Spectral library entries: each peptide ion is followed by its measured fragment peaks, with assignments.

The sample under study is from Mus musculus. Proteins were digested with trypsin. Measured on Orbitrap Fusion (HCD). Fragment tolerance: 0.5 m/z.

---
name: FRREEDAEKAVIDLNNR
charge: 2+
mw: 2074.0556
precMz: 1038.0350
mz: [129.09, 175.14, 204.05, 226.04, 262.13, 272.16, 287.26, 289.12, 418.31, 460.31, 484.22, 488.15, 516.33, 517.44, 520.32, 539.32, 557.34, 589.34, 607.15, 608.05, 609.01, 628.41, 694.75, 701.50, 718.32, 736.53, 772.28, 783.30, 785.41, 833.39, 834.48, 856.46, 857.52, 886.97, 898.40, 942.49, 951.28, 960.17, 973.57, 988.96, 994.53, 1008.13, 1020.68, 1029.37, 1030.12, 1100.41, 1114.55, 1132.56, 1133.58, 1134.70, 1171.63, 1201.77, 1214.55, 1224.69, 1242.68, 1243.69, 1256.61, 1338.82, 1339.64, 1340.76, 1357.74, 1358.78, 1402.69, 1420.57]
abundance: [2, 6, 1, 1, 1, 2, 1, 1, 1, 4, 1, 1, 17, 2, 2, 3, 9, 1, 4, 3, 2, 2, 2, 3, 3, 2, 3, 3, 4, 8, 3, 5, 4, 3, 2, 4, 5, 12, 5, 6, 3, 17, 14, 100, 39, 2, 1, 12, 7, 5, 2, 1, 2, 1, 10, 4, 1, 1, 1, 1, 2, 2, 1, 1]
assignment: [null, "y1", null, null, null, "y2-NH3", null, null, null, "b3", null, null, "y4", "y4 isotope", null, null, null, "b4", null, null, null, null, null, "b5-NH3", "b5", null, null, null, null, "b6", "b6 isotope", null, null, null, null, null, null, null, null, null, null, null, null, "precursor-H2O++", null, null, null, null, null, null, null, null, null, null, "y11", "y11 isotope", null, null, null, null, null, null, null, null]
Certainty: 99%

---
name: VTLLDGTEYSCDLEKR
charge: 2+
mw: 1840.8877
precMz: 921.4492
mz: [129.17, 171.15, 175.11, 183.18, 185.15, 199.20, 201.13, 270.20, 272.17, 284.21, 285.22, 296.21, 355.35, 356.24, 369.28, 370.26, 383.29, 384.28, 401.21, 409.30, 454.31, 455.30, 482.38, 498.31, 569.34, 599.74, 600.39, 679.58, 680.43, 729.61, 763.48, 764.71, 821.56, 850.42, 851.42, 888.17, 889.13, 890.04, 904.44, 912.70, 915.55, 917.41, 939.52, 1003.80, 1013.52, 1060.63, 1062.51, 1067.67, 1083.78, 1115.67, 1121.51, 1124.31, 1142.58, 1143.57, 1173.73, 1217.39, 1300.58, 1301.55, 1357.69, 1358.69, 1359.65, 1360.66, 1415.56, 1416.57]
abundance: [19, 9, 22, 9, 10, 13, 15, 19, 11, 28, 16, 32, 25, 21, 26, 15, 35, 24, 9, 22, 11, 10, 11, 11, 9, 16, 12, 40, 39, 18, 9, 10, 21, 15, 10, 15, 16, 12, 11, 27, 15, 12, 18, 22, 24, 11, 14, 19, 12, 14, 11, 23, 20, 13, 12, 12, 25, 15, 45, 100, 83, 31, 17, 9]
assignment: [null, null, "y1", "b2-H2O", null, null, "b2", null, null, null, null, "b3-H2O", null, null, null, null, null, null, null, "b4-H2O", null, null, null, null, null, null, null, null, null, null, "y6", null, "y14++", "y7", "y7 isotope", null, null, null, null, "precursor-H2O++", null, null, null, null, "y8", null, null, null, null, null, null, null, "y9", "y9 isotope", null, null, "y11", "y11 isotope", null, null, null, null, "y12", "y12 isotope"]
Certainty: 99%

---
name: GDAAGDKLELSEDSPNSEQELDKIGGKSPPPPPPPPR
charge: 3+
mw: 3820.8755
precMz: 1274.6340
mz: [129.17, 137.96, 186.07, 204.06, 244.11, 272.13, 274.08, 360.25, 372.26, 424.28, 466.24, 484.03, 546.76, 563.44, 579.33, 587.23, 615.30, 658.70, 660.40, 698.54, 728.40, 739.44, 755.74, 761.65, 784.27, 789.68, 840.61, 854.59, 857.47, 875.60, 883.76, 897.08, 913.66, 914.58, 951.55, 985.21, 993.76, 994.68, 1034.19, 1038.60, 1043.63, 1044.64, 1045.51, 1076.66, 1110.98, 1111.68, 1112.57, 1121.63, 1122.59, 1155.68, 1217.96, 1261.44, 1268.90, 1269.63, 1303.46, 1314.64, 1319.26, 1351.64, 1389.07, 1392.87, 1418.71, 1426.76, 1427.78, 1548.48]
abundance: [5, 4, 5, 9, 5, 4, 6, 5, 4, 4, 4, 5, 5, 6, 6, 6, 6, 7, 5, 5, 7, 5, 6, 13, 4, 5, 9, 10, 11, 8, 7, 8, 48, 18, 24, 47, 100, 67, 10, 13, 31, 21, 14, 10, 33, 17, 23, 36, 36, 22, 44, 35, 24, 22, 7, 12, 17, 7, 7, 9, 9, 11, 9, 4]
assignment: [null, null, null, null, "b3", "y2", null, null, "b5", null, "y4", null, null, "y5", null, "a7", "b7", null, "y6", null, "b8", "y7-H2O", null, "y15++", null, null, null, "y8", "b9", "y17++", null, null, null, null, "y9", null, null, null, null, "y10", null, null, null, null, null, null, "y21++ or y31+++", null, null, null, "y23++", "y24++", "precursor-H2O+++", null, null, null, null, null, null, "b27++", null, "y27++", null, null]
Certainty: 99%

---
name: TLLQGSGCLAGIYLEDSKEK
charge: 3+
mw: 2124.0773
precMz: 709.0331
mz: [120.23, 129.12, 136.07, 159.08, 175.11, 187.15, 213.16, 215.15, 216.09, 242.16, 244.12, 276.18, 313.20, 315.17, 328.26, 376.23, 398.34, 416.25, 424.56, 471.24, 473.28, 491.21, 492.28, 533.26, 544.84, 553.97, 574.39, 586.11, 594.45, 613.37, 614.31, 641.28, 657.21, 679.55, 695.53, 712.51, 735.35, 747.98, 788.56, 835.60, 836.53, 848.49, 862.96, 890.69, 891.56, 900.53, 926.97, 938.67, 956.20, 957.08, 991.08, 1001.63, 1010.48, 1011.54, 1012.57, 1013.53, 1040.52, 1106.60, 1107.48, 1181.62, 1182.60, 1183.55, 1252.71, 1253.71]
abundance: [14, 32, 43, 13, 13, 100, 26, 65, 11, 22, 18, 13, 6, 7, 10, 6, 6, 11, 7, 7, 8, 17, 8, 10, 11, 14, 24, 10, 15, 17, 12, 11, 12, 10, 10, 37, 25, 28, 14, 50, 20, 20, 19, 37, 83, 14, 37, 12, 27, 13, 9, 8, 8, 49, 25, 10, 9, 10, 6, 32, 21, 9, 16, 12]
assignment: [null, "y1-H2O", "imm Y", null, null, "a2", null, "b2", null, null, null, "y2", null, null, "b3", null, null, null, "y7++", null, null, "y4", null, null, null, null, null, null, null, null, null, null, null, null, null, null, "y6", null, null, "y16++", null, "y7", null, "y17-H2O++", null, null, null, null, "y18++", null, null, "b11", null, "y8", null, null, null, "y9-H2O", "y9-H2O isotope", "y10", "y10 isotope", null, "y11", "y11 isotope"]
Certainty: 99%